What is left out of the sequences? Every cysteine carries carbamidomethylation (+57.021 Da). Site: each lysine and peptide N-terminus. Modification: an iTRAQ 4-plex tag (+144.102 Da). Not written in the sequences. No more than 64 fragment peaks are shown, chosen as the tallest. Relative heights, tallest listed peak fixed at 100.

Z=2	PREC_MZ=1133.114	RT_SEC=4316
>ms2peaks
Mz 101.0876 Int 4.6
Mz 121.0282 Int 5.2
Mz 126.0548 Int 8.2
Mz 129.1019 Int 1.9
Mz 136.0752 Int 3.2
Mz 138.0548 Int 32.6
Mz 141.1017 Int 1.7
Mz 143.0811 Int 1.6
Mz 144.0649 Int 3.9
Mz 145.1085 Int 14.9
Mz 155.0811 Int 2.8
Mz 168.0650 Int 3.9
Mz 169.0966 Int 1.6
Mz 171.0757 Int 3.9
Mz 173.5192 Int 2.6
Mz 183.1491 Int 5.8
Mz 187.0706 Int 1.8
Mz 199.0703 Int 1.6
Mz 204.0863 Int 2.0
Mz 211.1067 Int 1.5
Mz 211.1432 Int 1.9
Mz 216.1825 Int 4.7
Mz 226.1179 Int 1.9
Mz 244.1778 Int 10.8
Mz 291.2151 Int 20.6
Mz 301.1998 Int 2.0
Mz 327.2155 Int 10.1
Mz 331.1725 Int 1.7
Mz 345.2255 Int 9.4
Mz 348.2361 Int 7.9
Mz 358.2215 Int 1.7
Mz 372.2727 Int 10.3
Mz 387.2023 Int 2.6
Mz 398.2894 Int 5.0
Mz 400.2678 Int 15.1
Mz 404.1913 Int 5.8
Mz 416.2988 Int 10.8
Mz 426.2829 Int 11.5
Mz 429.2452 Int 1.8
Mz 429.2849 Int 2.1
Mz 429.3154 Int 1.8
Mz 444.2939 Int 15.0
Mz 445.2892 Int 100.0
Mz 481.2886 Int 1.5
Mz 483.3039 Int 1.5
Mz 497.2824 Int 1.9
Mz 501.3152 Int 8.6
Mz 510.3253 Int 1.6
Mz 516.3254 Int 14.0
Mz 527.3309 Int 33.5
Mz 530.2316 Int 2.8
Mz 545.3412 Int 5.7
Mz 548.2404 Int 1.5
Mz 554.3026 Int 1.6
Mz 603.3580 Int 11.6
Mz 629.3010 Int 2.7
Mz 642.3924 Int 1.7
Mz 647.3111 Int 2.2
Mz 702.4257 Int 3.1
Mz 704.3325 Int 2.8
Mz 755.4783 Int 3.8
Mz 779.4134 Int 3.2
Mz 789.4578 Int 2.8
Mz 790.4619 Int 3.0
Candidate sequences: {"VTVTPIYTDGEGVSVSAPGK": "99%"}
Monoisotopic mass: 2264.2144 Da
Intensity explained: 66%
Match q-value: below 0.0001
From protein: Collagen alpha-1(XIV) chain (COL14A1, Q05707)
Species: Homo sapiens
Precursor neutral mass: 2264.213 Da
Order not fixed by the main ion series: Y7-V13
Interpreted peaks:
445.2892: y3
527.3309: b4-H2O
291.2151: y1
444.2939: b3
145.1085: tag ion
516.3254: y4
603.3580: y5
426.2829: b3-H2O
244.1778: b1
416.2988: a3
327.2155: b2-H2O
345.2255: b2
348.2361: y2
183.1491: internal-PI-CO
545.3412: b4
216.1825: a1
755.4783: b6
136.0752: Imm-Y
702.4257: y6
789.4578: y7
155.0811: internal-PG
226.1179: internal-APG
211.1432: internal-PI
187.0706: internal-GE
642.3924: b5
141.1017: internal-AP-CO
169.0966: internal-AP

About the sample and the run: Sample origin: Homo sapiens. Sample conditions: material: brain vessel tissue; groups in itraq mix: control and three intracranial aneurysm subgroups (pooled). Protease: trypsin. Spectra were recorded on LTQ Orbitrap using HCD fragmentation.